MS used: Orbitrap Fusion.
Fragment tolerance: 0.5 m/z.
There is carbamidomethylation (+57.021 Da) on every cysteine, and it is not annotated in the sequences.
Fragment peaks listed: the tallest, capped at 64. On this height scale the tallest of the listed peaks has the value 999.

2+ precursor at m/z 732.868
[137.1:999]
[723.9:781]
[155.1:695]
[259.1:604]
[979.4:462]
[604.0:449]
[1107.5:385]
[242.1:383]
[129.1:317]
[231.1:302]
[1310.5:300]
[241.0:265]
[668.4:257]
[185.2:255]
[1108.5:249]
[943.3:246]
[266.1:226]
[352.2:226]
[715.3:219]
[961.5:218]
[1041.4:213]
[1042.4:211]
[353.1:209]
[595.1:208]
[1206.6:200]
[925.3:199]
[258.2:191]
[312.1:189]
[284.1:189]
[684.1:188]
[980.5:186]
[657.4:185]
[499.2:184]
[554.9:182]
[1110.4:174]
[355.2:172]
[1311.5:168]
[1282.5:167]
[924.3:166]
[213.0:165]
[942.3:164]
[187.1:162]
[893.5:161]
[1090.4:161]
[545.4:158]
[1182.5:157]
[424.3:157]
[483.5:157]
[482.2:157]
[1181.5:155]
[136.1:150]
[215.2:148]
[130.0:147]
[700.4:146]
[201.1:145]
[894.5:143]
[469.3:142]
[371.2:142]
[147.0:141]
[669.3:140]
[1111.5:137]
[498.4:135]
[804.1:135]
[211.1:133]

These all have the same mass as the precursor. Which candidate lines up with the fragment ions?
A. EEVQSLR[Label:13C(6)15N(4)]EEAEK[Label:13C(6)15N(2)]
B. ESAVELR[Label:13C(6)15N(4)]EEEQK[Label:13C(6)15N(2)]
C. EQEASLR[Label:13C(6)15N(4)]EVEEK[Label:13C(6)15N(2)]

Candidate A, EEVQSLR[Label:13C(6)15N(4)]EEAEK[Label:13C(6)15N(2)]. Per candidate, the matched b and y ions number 12 for A, 5 for B and 8 for C.

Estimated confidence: 99%
Annotated peaks:
m/z 137.1: y1-H2O
m/z 723.9: parent-H2O++
m/z 155.1: y1
m/z 259.1: b2
m/z 979.4: y8
m/z 604.0: y10++
m/z 1107.5: y9
m/z 231.1: a2
m/z 1310.5: b11
m/z 241.0: b2-H2O
m/z 668.4: y11++ or b6-H2O
m/z 1108.5: y9 M+1
m/z 266.1: y2-H2O
m/z 961.5: y8-H2O
m/z 1206.6: y10
m/z 284.1: y2
m/z 980.5: y8 M+1
m/z 1110.4: b9
m/z 355.2: y3
m/z 1311.5: b11 M+1
m/z 1282.5: a11
m/z 1181.5: b10
m/z 1111.5: b9 M+1